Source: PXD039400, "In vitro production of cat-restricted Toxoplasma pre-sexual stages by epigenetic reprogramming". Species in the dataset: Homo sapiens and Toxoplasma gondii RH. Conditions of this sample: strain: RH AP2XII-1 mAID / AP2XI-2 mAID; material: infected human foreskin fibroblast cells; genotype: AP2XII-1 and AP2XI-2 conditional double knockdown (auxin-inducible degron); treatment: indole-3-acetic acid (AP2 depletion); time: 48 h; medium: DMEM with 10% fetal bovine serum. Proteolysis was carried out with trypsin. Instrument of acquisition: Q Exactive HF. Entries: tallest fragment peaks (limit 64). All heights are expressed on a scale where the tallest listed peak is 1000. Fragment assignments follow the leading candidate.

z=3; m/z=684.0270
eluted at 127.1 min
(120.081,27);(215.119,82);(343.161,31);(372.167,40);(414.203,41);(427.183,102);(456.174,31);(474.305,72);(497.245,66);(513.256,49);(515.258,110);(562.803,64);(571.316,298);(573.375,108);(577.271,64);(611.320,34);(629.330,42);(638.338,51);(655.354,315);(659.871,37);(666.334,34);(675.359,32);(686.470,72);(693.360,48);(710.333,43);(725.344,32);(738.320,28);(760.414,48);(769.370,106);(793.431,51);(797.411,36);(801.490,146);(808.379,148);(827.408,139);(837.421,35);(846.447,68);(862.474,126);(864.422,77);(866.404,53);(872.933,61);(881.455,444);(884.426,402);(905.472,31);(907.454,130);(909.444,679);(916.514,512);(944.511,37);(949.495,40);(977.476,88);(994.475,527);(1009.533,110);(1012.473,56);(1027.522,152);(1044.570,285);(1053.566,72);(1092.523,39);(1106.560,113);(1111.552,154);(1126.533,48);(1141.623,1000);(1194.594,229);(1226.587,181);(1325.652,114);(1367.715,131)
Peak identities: y4 = 474.305, y5 +V = 573.375, y7 +DI = 801.490, y8 +D = 916.514, y9 +Q = 1044.570, y10 +P = 1141.623, y10(2+) = 571.316, y12 +PE = 1367.715, b5 = 515.258, b9 = 909.444, y10-17(2+) = 562.803, y12-18(2+) = 675.359, b5-18 = 497.245, b17-18(2+) = 872.933, a9 = 881.455, int. PQDD = 456.174
Leading candidate: RGEATPAPEPQDDIVSVLR
Probability correct: 99%
Mods: none
Elemental formula: C87H144N26O31
Mass error: +4.9 ppm
Bond coverage: 8 of 18
From protein: Uncharacterized protein (BN1205_001400, B6KHM9)
Location: 631-649
Measured neutral mass: 2049.059 Da